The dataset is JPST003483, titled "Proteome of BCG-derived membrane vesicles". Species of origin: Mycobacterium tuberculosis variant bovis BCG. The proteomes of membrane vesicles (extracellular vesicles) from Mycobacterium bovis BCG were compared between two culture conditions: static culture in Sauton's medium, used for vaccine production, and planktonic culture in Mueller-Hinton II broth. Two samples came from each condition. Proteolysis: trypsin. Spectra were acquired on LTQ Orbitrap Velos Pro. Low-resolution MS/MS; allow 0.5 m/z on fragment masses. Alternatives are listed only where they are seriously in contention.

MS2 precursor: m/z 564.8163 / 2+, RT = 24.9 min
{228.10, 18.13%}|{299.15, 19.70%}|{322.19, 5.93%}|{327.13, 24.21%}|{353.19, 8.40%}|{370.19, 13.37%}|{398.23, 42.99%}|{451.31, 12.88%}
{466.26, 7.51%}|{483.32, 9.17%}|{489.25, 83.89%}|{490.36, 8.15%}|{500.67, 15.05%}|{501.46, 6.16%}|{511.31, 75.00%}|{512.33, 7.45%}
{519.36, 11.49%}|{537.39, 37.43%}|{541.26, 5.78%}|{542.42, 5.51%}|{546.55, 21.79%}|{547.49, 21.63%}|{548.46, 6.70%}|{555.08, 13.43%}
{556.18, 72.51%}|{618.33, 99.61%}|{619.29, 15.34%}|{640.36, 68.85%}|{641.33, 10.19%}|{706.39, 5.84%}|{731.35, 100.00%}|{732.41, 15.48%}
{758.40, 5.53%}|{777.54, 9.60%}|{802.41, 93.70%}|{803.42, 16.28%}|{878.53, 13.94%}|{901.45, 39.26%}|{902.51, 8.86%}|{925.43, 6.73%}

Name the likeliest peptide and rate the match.
1) GAVVALEPSTGK, probability 99%

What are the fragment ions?
228.10 b3, 299.15 a4, 327.13 b4, 370.19 a5, 398.23 b5, 451.31 y9^2+, 483.32 a6, 489.25 y5, 490.36 y5 isotope, 500.67 y10^2+, 511.31 b6, 512.33 b6 isotope, 556.18 precursor-18^2+, 618.33 y6, 619.29 y6 isotope, 640.36 b7, 641.33 b7 isotope, 731.35 y7, 732.41 y7 isotope, 802.41 y8, 803.42 y8 isotope, 901.45 y9, 902.51 y9 isotope, 925.43 b10

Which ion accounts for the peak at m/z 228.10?
Assignment for m/z 228.10: b3, i.e. the first 3 residues (GAV), charge 1+.

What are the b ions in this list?
b3, b4, b5, b6, b7 and b10.